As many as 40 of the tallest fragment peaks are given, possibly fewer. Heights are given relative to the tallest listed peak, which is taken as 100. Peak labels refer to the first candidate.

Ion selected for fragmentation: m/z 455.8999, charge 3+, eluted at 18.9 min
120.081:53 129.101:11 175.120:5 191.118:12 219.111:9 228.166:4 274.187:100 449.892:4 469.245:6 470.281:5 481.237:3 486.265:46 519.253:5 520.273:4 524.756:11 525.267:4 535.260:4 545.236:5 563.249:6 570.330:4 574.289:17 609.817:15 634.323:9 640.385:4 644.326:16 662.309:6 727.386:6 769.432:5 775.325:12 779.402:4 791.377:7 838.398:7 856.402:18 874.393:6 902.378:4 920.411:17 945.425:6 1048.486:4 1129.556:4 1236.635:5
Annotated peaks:
y1 +R 175.120
y2 +V 274.187
y4 +PD 486.265
y6 +GT 644.326
y7 +M[Oxidation] 791.377
y8 +E 920.411
y9^2+ +K 524.756
y10^2+ +V 574.289
y11^2+ +A 609.817
b2 +FA 219.111
y4-NH3 469.245
y10-H2O 1129.556
a2 191.118
precursor-H2O^3+ 449.892
Imm-F 120.081
Sequences that fit: {"FAVKEM[Oxidation]GTPDVR": "99%"}
Modifications: oxidation on M6; Molecular formula: C59H96N16O19S; Explained intensity: 68%; Backbone bonds with an ion: 9 of 11

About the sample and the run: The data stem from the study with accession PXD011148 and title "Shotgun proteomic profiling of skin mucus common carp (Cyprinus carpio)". Organism(s): Cyprinus carpio. Recorded for this sample: material: skin mucus; treatment: Ichthyophthirius multifiliis exposure by cohabitation; time: 9 days post-exposure; group: exposed 9 days. The peptides come from proteins digested with trypsin. Analysis was carried out on TripleTOF 5600.